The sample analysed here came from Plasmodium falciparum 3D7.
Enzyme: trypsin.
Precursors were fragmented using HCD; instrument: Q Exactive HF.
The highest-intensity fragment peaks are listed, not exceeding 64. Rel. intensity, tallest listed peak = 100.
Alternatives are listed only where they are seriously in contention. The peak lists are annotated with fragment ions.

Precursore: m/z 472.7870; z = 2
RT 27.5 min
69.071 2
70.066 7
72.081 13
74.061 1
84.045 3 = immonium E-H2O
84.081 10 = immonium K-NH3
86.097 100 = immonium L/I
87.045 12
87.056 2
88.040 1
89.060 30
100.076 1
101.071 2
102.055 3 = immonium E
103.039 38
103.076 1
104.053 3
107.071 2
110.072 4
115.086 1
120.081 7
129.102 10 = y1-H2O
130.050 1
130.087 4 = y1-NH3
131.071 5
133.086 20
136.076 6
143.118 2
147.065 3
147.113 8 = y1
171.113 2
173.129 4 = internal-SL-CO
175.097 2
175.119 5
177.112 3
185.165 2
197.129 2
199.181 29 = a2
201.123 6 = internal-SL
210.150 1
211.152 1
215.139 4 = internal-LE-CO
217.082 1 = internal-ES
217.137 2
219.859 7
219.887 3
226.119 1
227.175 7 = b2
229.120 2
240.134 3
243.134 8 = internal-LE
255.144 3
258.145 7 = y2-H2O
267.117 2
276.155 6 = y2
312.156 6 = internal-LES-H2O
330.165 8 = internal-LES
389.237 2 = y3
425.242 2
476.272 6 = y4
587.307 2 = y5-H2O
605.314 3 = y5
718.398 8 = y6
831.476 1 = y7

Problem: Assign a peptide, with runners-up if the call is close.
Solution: LILESLEK
How sure: firm
Also possible: none in contention

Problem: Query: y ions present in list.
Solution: y1, y2, y3, y4, y5, y6 and y7.

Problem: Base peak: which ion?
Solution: m/z 86.097 is immonium L/I: the immonium ion of leucine or isoleucine.

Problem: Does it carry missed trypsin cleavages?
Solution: The peptide contains none.